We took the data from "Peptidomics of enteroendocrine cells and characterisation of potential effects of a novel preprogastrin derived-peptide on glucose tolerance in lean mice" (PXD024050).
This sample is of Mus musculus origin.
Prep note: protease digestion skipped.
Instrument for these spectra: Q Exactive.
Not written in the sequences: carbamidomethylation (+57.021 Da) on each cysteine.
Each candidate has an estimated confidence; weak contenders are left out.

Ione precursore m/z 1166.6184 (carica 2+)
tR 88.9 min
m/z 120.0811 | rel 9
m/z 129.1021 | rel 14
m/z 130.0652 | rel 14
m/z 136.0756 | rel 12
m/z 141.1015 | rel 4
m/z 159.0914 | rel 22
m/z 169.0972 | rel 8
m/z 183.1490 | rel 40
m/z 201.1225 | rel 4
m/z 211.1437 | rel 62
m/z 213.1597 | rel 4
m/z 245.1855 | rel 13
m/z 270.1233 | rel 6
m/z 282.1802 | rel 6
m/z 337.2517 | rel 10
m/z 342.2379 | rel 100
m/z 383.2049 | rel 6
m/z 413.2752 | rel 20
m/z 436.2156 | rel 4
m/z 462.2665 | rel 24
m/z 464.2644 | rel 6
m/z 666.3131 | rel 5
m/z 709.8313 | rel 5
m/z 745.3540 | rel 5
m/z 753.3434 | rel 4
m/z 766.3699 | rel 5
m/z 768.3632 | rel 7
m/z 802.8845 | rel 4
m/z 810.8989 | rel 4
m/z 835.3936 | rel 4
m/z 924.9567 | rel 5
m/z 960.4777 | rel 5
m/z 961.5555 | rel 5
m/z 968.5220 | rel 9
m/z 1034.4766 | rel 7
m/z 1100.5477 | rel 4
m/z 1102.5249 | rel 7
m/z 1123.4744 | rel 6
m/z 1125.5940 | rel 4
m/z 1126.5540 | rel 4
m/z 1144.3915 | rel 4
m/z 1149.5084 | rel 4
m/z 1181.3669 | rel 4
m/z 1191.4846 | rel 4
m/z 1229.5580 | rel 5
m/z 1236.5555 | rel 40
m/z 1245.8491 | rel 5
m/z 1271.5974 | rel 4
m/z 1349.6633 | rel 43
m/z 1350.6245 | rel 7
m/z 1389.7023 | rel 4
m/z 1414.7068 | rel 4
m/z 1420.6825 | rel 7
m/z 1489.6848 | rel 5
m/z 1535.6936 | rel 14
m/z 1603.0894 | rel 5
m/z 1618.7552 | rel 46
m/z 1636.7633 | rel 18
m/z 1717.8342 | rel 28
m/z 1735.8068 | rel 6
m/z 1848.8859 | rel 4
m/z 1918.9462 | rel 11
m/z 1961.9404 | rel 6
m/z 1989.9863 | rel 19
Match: LSFDESRAQMALWTVLAAPLL
Match confidence: 0.99
Mods: none
Elemental formula: C107H170N26O30S
Monoisotopic mass: 2331.2297 Da
Precursor mass error: -3.2 ppm
Bond coverage: 12 of 20
From protein: Alpha-N-acetylgalactosaminidase (Naga, Q9QWR8)
Taxon: Mus musculus
Fragment annotation: 245.1855 [y2 +LL], 342.2379 [y3 +P], 413.2752 [y4 +A], 201.1225 [b2 +LS], 835.3936 [b7], 1034.4766 [b9 +AQ], 1236.5555 [b11 +MA], 1349.6633 [b12 +L], 1535.6936 [b13 +W], 768.3632 [b13 2+], 1636.7633 [b14 +T], 1735.8068 [b15 +V], 1848.8859 [b16 +L], 924.9567 [b16 2+], 960.4777 [b17 2+ +A], 666.3131 [b12-H2O 2+], 1618.7552 [b14-H2O], 1717.8342 [b15-H2O], 141.1015 [int. AP-CO], 169.0972 [int. AP], 183.1490 [int. PL-CO], 211.1437 [int. PL], 213.1597 [int. VL], 282.1802 [int. APL], 120.0811 [imm F], 159.0914 [imm W]